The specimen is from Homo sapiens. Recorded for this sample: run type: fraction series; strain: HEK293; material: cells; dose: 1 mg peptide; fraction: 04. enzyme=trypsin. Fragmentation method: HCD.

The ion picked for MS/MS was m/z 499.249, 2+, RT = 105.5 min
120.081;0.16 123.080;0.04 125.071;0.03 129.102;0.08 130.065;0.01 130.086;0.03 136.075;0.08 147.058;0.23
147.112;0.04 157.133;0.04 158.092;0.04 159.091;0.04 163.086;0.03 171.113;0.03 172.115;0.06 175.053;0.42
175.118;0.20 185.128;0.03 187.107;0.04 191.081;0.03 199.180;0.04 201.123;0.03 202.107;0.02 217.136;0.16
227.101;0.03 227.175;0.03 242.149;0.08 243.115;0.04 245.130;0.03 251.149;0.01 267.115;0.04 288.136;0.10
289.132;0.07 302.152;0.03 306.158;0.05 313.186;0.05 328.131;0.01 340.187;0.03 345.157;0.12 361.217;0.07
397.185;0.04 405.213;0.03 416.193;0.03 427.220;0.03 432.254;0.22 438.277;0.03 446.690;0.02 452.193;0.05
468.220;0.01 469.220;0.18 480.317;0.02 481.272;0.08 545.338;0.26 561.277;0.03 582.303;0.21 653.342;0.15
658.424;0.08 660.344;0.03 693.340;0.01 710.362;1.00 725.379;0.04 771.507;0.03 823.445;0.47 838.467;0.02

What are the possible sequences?
(+43.01)-MLGALYMR, confident, 99%

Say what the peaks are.
136.075  imm. Y
147.058  a1
157.133  internal AL-CO
158.092  y1-NH3
171.113  internal LG
175.053  b1
175.118  y1
185.128  internal AL
242.149  internal LGA
288.136  b2
289.132  y2-NH3
306.158  y2
345.157  b3
405.213  internal GALY
416.193  b4
452.193  y3-NH3
469.220  y3
582.303  y4
653.342  y5
693.340  y6-NH3
710.362  y6
823.445  y7

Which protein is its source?
Pre-mRNA-splicing factor 38A (PRPF38A, Q8NAV1), residues 101 to 108.

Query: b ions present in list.
b1, b2, b3 and b4.

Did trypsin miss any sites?
None were missed.